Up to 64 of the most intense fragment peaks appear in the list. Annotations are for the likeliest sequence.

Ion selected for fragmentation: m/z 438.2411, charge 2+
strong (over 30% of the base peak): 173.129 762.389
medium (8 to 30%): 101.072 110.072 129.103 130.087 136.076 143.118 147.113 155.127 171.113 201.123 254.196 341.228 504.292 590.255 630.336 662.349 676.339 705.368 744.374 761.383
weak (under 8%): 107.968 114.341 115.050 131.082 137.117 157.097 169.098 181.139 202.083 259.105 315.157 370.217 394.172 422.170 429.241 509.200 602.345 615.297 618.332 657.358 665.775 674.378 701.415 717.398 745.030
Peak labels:
mz,ion
155.13,y1
254.20,y2
341.23,y3
504.29,y4
618.33,y5
705.37,y6
762.39,y7
171.11,b2
137.12,y1-H2O
744.37,y7-H2O
143.12,a2
202.08,int. SN
259.11,int. GSN
422.17,int. GSNY
136.08,immonium Y
Proposed peptide: IGSNYSVK(+8.01) (very high)
PTMs: a heavy SILAC label on K8; Elemental formula: C32[13C]6H62N8[15N]2O13; Theoretical neutral mass: 874.4640 Da; Mass error: +4.2 ppm; Matched intensity: 44%; Cleavages seen: 7 of 7; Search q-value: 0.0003; Species: Homo sapiens; Measured neutral mass: 874.468 Da

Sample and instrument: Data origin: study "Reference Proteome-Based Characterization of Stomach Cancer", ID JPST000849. Sample organism: Homo sapiens. Gastric cancer cell lysates mixed with a heavy SILAC-labelled reference proteome, digested, peptides fractionated, and fractions analysed by LC-MS/MS on a Q Exactive. Protease used: trypsin. Note that the data were acquired on Q Exactive with HCD fragmentation.